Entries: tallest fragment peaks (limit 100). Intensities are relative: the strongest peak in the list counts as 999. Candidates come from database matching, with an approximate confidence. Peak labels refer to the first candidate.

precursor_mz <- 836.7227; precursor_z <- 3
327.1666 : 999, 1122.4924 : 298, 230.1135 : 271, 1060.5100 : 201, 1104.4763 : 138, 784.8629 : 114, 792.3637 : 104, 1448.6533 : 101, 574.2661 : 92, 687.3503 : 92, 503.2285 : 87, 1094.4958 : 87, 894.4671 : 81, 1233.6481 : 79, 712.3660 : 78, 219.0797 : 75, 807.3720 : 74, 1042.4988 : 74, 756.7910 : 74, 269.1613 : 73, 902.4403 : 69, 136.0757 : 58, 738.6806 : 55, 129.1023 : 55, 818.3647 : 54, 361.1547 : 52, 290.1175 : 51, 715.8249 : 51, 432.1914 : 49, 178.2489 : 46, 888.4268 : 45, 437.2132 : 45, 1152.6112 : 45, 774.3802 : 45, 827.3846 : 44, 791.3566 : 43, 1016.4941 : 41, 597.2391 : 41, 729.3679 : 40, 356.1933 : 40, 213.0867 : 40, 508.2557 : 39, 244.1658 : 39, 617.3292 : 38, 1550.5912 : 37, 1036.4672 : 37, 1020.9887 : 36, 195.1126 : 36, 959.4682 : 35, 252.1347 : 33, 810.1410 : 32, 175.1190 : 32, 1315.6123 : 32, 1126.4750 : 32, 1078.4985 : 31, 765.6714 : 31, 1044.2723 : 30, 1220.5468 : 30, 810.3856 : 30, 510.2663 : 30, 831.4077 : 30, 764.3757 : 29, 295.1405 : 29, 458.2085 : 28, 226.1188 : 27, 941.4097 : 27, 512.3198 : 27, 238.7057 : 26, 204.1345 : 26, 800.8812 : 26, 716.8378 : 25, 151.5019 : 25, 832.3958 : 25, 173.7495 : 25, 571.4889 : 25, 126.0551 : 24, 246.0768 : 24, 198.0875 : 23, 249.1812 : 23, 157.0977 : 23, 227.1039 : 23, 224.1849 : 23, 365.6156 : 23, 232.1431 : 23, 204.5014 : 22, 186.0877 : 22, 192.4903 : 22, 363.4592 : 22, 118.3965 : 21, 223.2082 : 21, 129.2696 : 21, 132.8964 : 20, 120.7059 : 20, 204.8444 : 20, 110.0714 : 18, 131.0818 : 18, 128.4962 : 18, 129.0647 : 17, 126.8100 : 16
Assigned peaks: {"internal GA": 129.0647, "internal GAG": 186.0877, "internal PP": 195.1126, "b2": 219.0797, "b3-CH4SO": 226.1188, "y3": 230.1135, "internal PPG": 252.1347, "b3": 290.1175, "y4": 327.1666, "b4": 361.1547, "b5": 432.1914, "internal PPAGGG": 437.2132, "b6": 503.2285, "b7-CH4SO": 510.2663, "b7": 574.2661, "b8": 687.3503, "b9": 774.3802, "b10": 831.4077, "b11": 902.4403, "y14": 941.4097, "b12": 959.4682, "b13-H2O": 1042.4988, "b13": 1060.5100, "y21": 1448.6533}
Assignment: M(ox)AAAAAALSGAGTPPAGGGAGGGGAGGGGSPPGG
Probability correct: 90%
Close rivals: none
Intensity explained: 45%
Bonds covered: 15 of 33
Taxon: Homo sapiens
Observed mass: 2507.146 Da
Termini: one end was not made by the enzyme

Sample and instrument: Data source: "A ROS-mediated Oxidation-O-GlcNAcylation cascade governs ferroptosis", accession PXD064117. The sample was sourced from Homo sapiens. FOXK2 immunoprecipitates digested by S-Trap with trypsin/LysC; OGT gel bands in-gel trypsin digested, C8 ZipTip cleanup. nanoAcquity UPLC C18 nanoLC on Orbitrap Fusion Lumos; HCD-product-dependent EThcD for FOXK2, HCD for OGT. Recorded for this sample: material: immunoprecipitated FOXK2 protein; extract: FOXK2 immunoprecipitation, S-Trap digest. Enzyme used for proteolysis: trypsin. Fragmentation by HCD; spectra measured on Orbitrap Fusion Lumos.